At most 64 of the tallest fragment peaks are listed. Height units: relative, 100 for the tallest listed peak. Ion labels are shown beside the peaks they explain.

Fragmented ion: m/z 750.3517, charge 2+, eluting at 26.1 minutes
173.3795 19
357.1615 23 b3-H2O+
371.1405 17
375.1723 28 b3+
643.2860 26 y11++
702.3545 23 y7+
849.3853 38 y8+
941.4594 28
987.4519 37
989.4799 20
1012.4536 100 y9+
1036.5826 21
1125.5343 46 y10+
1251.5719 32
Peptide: ITC(cam)LYM(ox)DANGAVR
ID confidence: 0.90
Mods: carbamidomethylation on C3 and oxidation on M6 | Formula: C62H102N18O21S2 | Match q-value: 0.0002 | Species: Ferrimicrobium acidiphilum | Neutral mass: 1498.689 Da | Residues whose order the peaks leave open: I1-T2, D7-R13

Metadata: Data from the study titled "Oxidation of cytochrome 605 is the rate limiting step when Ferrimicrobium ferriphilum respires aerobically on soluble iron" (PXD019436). The sample under study is from Ferrimicrobium acidiphilum DSM 19497. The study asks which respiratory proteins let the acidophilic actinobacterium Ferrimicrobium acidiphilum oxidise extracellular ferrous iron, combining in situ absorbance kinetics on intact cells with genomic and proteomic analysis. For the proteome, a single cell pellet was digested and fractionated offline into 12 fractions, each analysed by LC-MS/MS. Cleaved with trypsin. Instrument: Orbitrap Fusion; fragmentation: HCD.